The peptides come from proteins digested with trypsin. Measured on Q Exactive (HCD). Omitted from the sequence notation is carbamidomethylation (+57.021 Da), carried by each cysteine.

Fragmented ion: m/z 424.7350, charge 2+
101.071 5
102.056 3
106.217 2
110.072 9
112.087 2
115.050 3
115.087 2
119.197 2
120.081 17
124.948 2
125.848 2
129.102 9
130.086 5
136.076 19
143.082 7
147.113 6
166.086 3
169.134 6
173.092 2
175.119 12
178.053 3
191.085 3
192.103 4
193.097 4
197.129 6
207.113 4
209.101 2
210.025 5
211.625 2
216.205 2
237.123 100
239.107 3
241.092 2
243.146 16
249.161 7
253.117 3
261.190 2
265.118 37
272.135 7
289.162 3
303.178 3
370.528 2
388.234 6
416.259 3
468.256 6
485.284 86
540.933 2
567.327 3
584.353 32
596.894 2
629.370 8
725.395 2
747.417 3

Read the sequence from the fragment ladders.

Since the precursor at m/z 424.7350 has charge 2+, its neutral mass is 847.455 Da.

The y-ion series, read from the C-terminus, with a start of 19.018 (water plus a proton):
y1 175.119: +156.101 = R
y2 289.162: +114.043 = N
y3 388.234: +99.072 = V
y4 485.284: +97.050 = P
y5 584.353: +99.069 = V
y6 747.417: +163.064 = Y
From: last y ion; to: whole peptide (MH+); difference: 101.05 = T

Matched peptide: TYVPVNR. Calculated mass: 847.455 Da.

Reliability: secure, 99%
Annotated peaks: 237.123 = a2, 485.284 = y4, 265.118 = b2, 584.353 = y5, 136.076 = Y immonium, 243.146 = y4^2+, 175.119 = y1, 272.135 = y2-NH3, 468.256 = y4-NH3, 169.134 = int VP-CO, 197.129 = int VP, 388.234 = y3, 289.162 = y2, 747.417 = y6, 567.327 = y5-NH3, 112.087 = R-NH3 immonium